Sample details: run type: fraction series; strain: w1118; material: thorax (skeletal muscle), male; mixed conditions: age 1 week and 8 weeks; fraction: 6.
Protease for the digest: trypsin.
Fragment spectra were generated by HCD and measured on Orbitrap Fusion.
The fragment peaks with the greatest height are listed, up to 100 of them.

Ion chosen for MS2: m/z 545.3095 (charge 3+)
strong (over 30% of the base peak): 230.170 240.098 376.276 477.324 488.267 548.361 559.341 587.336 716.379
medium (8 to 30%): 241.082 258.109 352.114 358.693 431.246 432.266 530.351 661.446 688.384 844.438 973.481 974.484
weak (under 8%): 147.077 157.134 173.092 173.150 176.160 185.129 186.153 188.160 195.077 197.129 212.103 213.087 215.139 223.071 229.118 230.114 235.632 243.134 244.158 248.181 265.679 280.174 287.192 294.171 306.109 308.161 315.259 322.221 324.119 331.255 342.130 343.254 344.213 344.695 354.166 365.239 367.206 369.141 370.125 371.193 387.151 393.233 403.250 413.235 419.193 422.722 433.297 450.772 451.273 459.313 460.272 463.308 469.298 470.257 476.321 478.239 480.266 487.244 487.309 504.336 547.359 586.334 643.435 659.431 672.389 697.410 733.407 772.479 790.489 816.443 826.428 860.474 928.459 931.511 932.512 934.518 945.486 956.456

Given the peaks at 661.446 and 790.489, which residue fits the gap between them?
The residue matching the gap of 129.043 is glutamate (E), residue mass 129.043.

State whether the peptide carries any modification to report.
Yes. On the peptide: a TMT 6/10/11-plex tag on the N-terminus and a TMT 6/10/11-plex tag on K12.

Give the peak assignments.
  157.134 internal LA-CO
  173.092 internal AT
  185.129 internal LA
  215.139 internal EL-CO
  229.118 internal VE
  230.114 internal EQ-CO
  230.170 intact tag
  240.098 internal EQ-H2O
  243.134 internal EL
  258.109 internal EQ
  265.679 y3-H2O++
  287.192 b1
  322.221 y4-H2O++
  344.213 b2
  369.141 internal EQE-H2O
  371.193 internal QEL
  376.276 y1
  387.151 internal EQE
  403.250 a3
  413.235 b3-H2O
  431.246 b3
  450.772 y6-H2O++
  451.273 y6-H2O++ 13C
  459.313 y2-H2O
  460.272 a4
  470.257 b4-H2O
  477.324 y2
  488.267 b4
  530.351 y3-H2O
  548.361 y3
  559.341 a5
  587.336 b5
  643.435 y4-H2O
  661.446 y4
  688.384 a6
  716.379 b6
  772.479 y5-H2O
  790.489 y5
  816.443 a7
  826.428 b7-H2O
  844.438 b7
  945.486 a8
  956.456 b8-NH3
  973.481 b8
  974.484 b8 13C

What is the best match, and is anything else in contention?
[TMT6plex]-GGSGVEQELATK[TMT6plex] (confidence 0.99)

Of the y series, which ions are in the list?
y1, y2, y3, y4 and y5.